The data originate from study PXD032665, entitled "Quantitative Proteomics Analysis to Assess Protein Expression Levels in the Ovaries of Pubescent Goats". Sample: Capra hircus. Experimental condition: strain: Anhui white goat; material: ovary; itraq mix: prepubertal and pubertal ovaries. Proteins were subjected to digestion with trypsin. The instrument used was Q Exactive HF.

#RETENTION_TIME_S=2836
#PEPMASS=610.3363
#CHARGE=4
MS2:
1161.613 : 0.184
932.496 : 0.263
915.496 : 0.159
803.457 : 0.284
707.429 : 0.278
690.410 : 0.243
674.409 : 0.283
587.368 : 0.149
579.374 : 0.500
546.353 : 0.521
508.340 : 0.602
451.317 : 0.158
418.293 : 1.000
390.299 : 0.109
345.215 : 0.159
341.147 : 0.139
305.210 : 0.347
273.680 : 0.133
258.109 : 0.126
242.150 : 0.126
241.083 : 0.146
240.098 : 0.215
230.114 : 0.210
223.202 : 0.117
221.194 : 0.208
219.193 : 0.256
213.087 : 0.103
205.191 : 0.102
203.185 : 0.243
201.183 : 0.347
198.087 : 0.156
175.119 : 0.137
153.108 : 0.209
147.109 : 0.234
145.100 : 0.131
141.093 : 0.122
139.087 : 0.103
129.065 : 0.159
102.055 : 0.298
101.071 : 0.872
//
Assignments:
101.071 imm(Q)
102.055 imm(E)
129.065 int AG
230.114 int TQ
240.098 int QE-H2O
242.150 int QL
258.109 int QE
305.210 tag ion
390.299 a1
418.293 b1
451.317 y1
508.340 y2
546.353 b2
579.374 y3
674.409 b3
690.410 y4-NH3
707.429 y4
803.457 b4
932.496 b5
1161.613 b7
Match: (+304.21)-LQQEETQLEQSIQAGK(+304.21) [99%]
Explained intensity: 67%
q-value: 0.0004